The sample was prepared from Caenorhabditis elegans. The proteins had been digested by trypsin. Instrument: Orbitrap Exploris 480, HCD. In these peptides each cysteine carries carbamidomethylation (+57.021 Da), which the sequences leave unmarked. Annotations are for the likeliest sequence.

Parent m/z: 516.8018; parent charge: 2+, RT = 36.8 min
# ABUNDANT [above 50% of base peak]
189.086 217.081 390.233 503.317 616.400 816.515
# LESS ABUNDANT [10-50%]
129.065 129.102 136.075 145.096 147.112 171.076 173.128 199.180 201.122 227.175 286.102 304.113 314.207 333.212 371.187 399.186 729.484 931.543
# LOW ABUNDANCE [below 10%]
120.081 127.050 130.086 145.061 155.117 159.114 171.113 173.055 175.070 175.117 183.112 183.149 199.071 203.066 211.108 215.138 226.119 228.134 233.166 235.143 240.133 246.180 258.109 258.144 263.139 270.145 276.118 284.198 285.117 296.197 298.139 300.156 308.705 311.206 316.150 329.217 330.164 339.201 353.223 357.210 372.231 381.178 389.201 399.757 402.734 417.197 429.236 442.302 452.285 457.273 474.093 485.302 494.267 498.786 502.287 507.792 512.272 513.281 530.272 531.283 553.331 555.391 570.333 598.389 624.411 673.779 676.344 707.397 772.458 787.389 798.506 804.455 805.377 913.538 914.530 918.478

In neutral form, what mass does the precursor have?
1031.589 Da, i.e. (m/z − 1.00728) × 2.

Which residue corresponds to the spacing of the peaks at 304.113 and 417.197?
The gap equals 113.084 and corresponds to leucine or isoleucine (L/I), which has a residue mass of 113.084.

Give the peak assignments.
147.112 -> y1; 246.180 -> y2; 333.212 -> y3; 390.233 -> y4; 503.317 -> y5; 616.400 -> y6; 308.705 -> y6++; 729.484 -> y7; 816.515 -> y8; 931.543 -> y9; 217.081 -> b2; 304.113 -> b3; 417.197 -> b4; 129.102 -> y1-H2O; 130.086 -> y1-NH3; 485.302 -> y5-H2O; 598.389 -> y6-H2O; 798.506 -> y8-H2O; 399.757 -> y8-H2O++; 913.538 -> y9-H2O; 457.273 -> y9-H2O++; 199.071 -> b2-H2O; 286.102 -> b3-H2O; 399.186 -> b4-H2O; 512.272 -> b5-H2O; 189.086 -> a2; 276.118 -> a3; 389.201 -> a4; 507.792 -> prec-H2O++; 127.050 -> internal GS-H2O; 145.061 -> internal GS; 171.113 -> internal IG; 173.128 -> internal SL-CO; 175.070 -> internal DS-CO; 183.112 -> internal SL-H2O; 199.180 -> internal LL-CO; 201.122 -> internal SL; 203.066 -> internal DS; 227.175 -> internal LL; 240.133 -> internal IGS-H2O; 258.144 -> internal IGS; 284.198 -> internal LIG; 296.197 -> internal SLL-H2O; 298.139 -> internal DSL-H2O; 314.207 -> internal SLL; 316.150 -> internal DSL; 357.210 -> internal IGSV; 429.236 -> internal DSLL

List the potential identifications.
TDSLLIGSVK 99%

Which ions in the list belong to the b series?
b2, b3 and b4.

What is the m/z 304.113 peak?
Ion: b3. m/z: 304.113. Corresponds to the first 3 residues (TDS), charge 1+.

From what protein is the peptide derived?
Fatty acid synthase (fasn-1, P91871), residues 353 to 362.